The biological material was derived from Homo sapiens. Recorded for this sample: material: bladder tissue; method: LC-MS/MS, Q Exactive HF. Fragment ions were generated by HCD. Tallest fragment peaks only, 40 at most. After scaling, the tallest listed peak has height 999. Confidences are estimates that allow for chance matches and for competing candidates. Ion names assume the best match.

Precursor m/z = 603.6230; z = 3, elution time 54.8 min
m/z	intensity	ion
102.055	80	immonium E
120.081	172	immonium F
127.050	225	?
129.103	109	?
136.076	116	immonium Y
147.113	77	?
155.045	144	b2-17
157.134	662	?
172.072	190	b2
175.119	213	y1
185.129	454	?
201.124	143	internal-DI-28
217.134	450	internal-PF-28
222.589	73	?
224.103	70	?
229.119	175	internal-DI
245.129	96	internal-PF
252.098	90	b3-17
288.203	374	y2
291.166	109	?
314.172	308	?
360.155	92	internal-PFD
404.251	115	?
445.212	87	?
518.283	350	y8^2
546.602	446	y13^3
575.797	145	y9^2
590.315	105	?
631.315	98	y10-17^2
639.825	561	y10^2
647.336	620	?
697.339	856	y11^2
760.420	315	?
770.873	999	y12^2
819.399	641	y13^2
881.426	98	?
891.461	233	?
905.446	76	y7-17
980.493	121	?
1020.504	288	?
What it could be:
1. GNPFDQDIYGREELR | 0.99
PTMs: none
Molecular formula: C78H117N23O27
Error: -1.0 ppm
Explained intensity: 62%
Bonds covered: 8 of 14
Source protein: Serpin H1 (SERPINH1, P50454)
Residues: 363-377
Measured neutral mass: 1807.847 Da
Order not shown by the fragments: G1-N2, I8-E13